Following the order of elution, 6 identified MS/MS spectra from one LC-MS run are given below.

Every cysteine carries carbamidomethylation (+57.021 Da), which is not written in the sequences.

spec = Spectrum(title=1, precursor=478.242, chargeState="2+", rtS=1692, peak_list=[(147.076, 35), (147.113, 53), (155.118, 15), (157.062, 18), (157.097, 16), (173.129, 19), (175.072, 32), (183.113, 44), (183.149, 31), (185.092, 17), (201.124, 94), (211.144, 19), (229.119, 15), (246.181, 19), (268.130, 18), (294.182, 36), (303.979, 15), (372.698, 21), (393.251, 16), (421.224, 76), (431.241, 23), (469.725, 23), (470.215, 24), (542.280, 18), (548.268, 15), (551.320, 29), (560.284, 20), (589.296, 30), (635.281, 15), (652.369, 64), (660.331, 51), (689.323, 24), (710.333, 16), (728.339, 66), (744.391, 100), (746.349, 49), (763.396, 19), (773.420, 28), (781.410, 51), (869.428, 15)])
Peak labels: 147.113 is y1, 246.181 is y2, 393.251 is y3, 551.320 is y5, 652.369 is y6, 781.410 is y7, 175.072 is b2, 763.396 is y7-H2O, 157.062 is b2-H2O, 147.076 is a2, 469.725 is precursor-NH3^2
Possible peptides:
- SSETSAFVK (prob. 0.99)
Source protein: Carboxypeptidase (SCPEP1, Q2NKZ9)
Residues the ladder does not order: S5-A6

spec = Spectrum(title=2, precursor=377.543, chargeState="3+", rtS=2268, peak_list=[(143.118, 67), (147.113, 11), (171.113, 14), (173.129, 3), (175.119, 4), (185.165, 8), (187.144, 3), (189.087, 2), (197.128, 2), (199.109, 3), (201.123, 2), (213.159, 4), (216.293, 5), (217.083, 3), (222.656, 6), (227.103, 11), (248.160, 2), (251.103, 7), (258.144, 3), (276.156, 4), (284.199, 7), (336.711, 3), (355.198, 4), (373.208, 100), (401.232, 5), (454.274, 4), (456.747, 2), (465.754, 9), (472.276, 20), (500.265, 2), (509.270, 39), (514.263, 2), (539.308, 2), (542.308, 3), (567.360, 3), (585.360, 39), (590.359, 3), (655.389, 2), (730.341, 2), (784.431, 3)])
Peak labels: 175.119 is y1, 222.656 is y3^2, 336.711 is y5^2, 401.232 is y6^2, 465.754 is y7^2, 509.270 is y8^2, 201.123 is b2, 542.308 is y4-NH3, 655.389 is y5-NH3, 784.431 is y6-NH3, 456.747 is y7-H2O^2, 500.265 is y8-H2O^2, 173.129 is a2
Possible peptides:
- LSEEIDRLR (prob. 0.99)
Source protein: TRIO and F-actin binding protein (TRIOBP, F6RV75)
Residues the ladder does not order: I5-D6, R7-L8

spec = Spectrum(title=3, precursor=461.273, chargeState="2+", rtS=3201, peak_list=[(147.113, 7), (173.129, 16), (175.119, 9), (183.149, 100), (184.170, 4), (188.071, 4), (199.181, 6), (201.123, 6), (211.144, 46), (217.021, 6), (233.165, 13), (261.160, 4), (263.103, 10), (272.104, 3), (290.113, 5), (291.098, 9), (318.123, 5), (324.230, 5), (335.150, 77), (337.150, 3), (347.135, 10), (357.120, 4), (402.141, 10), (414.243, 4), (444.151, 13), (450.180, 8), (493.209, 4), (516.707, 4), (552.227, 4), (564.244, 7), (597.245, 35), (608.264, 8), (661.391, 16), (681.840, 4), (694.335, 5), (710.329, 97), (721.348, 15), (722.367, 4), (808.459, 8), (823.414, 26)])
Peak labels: 147.113 is y1, 661.391 is y7, 808.459 is y8, 261.160 is b2, 233.165 is a2
Possible peptides:
- IFSAAALTK (prob. 0.90)
Source protein: Prenylcysteine oxidase 1 (PCYOX1, F1N2K1)
Residues the ladder does not order: S3-T8

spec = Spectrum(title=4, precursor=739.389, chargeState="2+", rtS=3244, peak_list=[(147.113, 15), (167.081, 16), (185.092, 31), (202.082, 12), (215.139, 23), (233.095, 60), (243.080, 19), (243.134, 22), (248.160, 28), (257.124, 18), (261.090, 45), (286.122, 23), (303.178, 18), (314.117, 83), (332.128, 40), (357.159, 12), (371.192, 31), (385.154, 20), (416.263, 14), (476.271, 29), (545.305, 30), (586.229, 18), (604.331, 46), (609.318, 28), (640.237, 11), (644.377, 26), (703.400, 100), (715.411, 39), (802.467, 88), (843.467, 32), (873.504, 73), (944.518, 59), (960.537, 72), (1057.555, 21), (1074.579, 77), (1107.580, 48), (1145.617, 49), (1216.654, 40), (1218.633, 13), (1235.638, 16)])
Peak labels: 303.178 is y3, 416.263 is y4, 545.305 is y5, 644.377 is y6, 715.411 is y7, 843.467 is y8, 944.518 is y9, 1107.580 is y10, 1235.638 is y11, 243.134 is b2, 371.192 is b3, 609.318 is y11-H2O^2, 215.139 is a2
Possible peptides:
- LEQYTQAVEIAGR (prob. 0.99)
Source protein: Lymphocyte specific protein 1 (LSP1, A0AAA9S939)
Residues the ladder does not order: L1-E2, A11-R13
Further peaks fit a co-eluting peptide: EMAANSAVVQDITK (2+), giving 147.113 is y1, 248.160 is y2, 261.090 is b2, 332.128 is b3, 476.271 is y4, 604.331 is y5, 703.400 is y6, 802.467 is y7, 873.504 is y8, 960.537 is y9, 1074.579 is y10, 1145.617 is y11, 1216.654 is y12

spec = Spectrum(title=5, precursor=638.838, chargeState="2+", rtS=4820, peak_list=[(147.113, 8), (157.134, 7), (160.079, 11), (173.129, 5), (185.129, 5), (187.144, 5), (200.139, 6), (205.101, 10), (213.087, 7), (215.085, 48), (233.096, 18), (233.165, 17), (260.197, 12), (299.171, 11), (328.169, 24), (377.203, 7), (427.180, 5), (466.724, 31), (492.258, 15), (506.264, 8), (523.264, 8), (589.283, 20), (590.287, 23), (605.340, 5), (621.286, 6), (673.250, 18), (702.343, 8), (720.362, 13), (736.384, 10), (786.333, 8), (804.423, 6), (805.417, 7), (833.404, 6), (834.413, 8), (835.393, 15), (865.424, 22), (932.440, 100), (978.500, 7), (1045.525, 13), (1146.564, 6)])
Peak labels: 492.258 is y4, 605.340 is y5, 736.384 is y6, 865.424 is y7, 978.500 is y8, 185.129 is b2, 299.171 is b3, 157.134 is a2
Possible peptides:
- ALNIEMLPGYR (prob. 0.90)
Source protein: Collagen beta(1-O)galactosyltransferase 2 (COLGALT2, F1N0V8)
Residues the ladder does not order: A1-L2, P8-R11
Further peaks fit a co-eluting peptide: MTLPDVDMDLK (2+), giving 147.113 is y1, 233.096 is b2, 260.197 is y2, 506.264 is y4, 720.362 is y6, 932.440 is y8, 1045.525 is y9, 1146.564 is y10

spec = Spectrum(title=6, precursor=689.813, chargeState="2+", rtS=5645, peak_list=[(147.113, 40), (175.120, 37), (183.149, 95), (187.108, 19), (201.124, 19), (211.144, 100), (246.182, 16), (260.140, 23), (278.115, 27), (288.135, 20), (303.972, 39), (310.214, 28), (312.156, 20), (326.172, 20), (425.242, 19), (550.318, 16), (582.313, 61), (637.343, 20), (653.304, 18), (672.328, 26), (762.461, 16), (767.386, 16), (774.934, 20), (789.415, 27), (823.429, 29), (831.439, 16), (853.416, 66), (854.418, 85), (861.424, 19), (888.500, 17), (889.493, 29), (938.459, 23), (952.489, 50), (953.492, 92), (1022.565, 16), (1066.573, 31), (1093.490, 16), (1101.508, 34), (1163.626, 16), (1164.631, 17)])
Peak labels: 175.120 is y1, 637.343 is y4, 823.429 is y5, 938.459 is y6, 1101.508 is y7, 278.115 is b2
Possible peptides:
- YNYDWWYLR (prob. 0.90)
Source protein: Angiotensin-converting enzyme (ACE, P12820)
Residues the ladder does not order: Y1-N2, W6-L8

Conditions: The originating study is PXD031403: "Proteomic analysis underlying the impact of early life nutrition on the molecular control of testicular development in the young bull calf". The sample derives from Bos taurus. Holstein bull calves were fed a high or moderate plane of nutrition for the first 12 weeks of life. Testes parenchyma proteomes were compared to see how early life nutrition affects testicular development. Recorded for this sample: material: testes parenchyma. Proteolysis: trypsin. Fragmentation by HCD; spectra measured on Q Exactive.